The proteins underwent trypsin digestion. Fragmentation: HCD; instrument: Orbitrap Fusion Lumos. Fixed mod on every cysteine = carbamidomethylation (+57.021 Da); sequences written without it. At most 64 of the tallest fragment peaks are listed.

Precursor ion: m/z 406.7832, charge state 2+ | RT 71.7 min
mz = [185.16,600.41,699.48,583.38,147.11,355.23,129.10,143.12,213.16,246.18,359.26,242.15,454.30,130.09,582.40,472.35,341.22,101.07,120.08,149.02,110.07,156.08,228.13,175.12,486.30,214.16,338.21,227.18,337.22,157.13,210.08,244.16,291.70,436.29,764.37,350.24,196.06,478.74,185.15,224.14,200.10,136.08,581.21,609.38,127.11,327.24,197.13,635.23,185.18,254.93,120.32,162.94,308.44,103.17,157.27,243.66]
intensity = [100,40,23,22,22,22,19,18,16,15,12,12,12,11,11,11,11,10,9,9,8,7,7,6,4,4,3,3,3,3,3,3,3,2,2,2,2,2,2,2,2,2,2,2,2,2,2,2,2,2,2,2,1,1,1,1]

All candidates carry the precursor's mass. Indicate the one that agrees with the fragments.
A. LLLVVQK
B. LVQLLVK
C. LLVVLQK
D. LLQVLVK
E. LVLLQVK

Option B, LVQLLVK.

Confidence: firm
Annotation:
101.07  Imm-Q
129.10  y1-H2O
130.09  y1-NH3
147.11  y1
185.16  a2
213.16  b2
214.16  internal QL-CO
227.18  internal LL
228.13  internal VQ
242.15  internal QL
246.18  y2
341.22  b3
350.24  y6++
355.23  internal QLL
359.26  y3
436.29  b4-H2O
454.30  b4
472.35  y4
583.38  y5-NH3
600.41  y5
699.48  y6